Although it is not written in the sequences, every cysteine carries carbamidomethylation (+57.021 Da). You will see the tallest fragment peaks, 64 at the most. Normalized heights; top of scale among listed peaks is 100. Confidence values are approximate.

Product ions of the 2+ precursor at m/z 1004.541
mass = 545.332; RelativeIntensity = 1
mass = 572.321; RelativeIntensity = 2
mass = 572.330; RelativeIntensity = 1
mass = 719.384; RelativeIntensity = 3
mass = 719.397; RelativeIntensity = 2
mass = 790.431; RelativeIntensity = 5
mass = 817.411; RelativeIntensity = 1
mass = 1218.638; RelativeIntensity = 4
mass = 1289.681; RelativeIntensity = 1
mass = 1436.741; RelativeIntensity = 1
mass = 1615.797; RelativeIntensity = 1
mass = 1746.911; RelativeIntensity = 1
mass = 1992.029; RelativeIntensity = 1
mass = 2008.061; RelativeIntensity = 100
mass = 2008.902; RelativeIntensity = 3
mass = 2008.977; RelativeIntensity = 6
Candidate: KMVNVFAPGQDIYSTIPK
Est. probability: 55%
Alternative assignments: something unlisted (45%)
Neutral mass: 2007.067 Da
Matched peaks:
mass = 545.332; RelativeIntensity = 1; assignment = y5
mass = 572.321; RelativeIntensity = 2; assignment = b5
mass = 572.330; RelativeIntensity = 1; assignment = ?
mass = 719.384; RelativeIntensity = 3; assignment = ?
mass = 719.397; RelativeIntensity = 2; assignment = b6
mass = 790.431; RelativeIntensity = 5; assignment = b7
mass = 817.411; RelativeIntensity = 1; assignment = b15-H2O(2+)
mass = 1218.638; RelativeIntensity = 4; assignment = y11
mass = 1289.681; RelativeIntensity = 1; assignment = y12
mass = 1436.741; RelativeIntensity = 1; assignment = y13
mass = 1615.797; RelativeIntensity = 1; assignment = ?
mass = 1746.911; RelativeIntensity = 1; assignment = b16-H2O
mass = 1992.029; RelativeIntensity = 1; assignment = ?
mass = 2008.061; RelativeIntensity = 100; assignment = p
mass = 2008.902; RelativeIntensity = 3; assignment = ?
mass = 2008.977; RelativeIntensity = 6; assignment = ?

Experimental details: The biological material was derived from Chryseobacterium nematophagum. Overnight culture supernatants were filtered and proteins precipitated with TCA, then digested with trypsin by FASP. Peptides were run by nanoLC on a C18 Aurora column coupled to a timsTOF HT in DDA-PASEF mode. Sample conditions: material: culture supernatant (secreted proteins); time: overnight culture; extract: TCA precipitation. Proteins were digested with trypsin. The experiment used timsTOF HT as its mass spectrometer.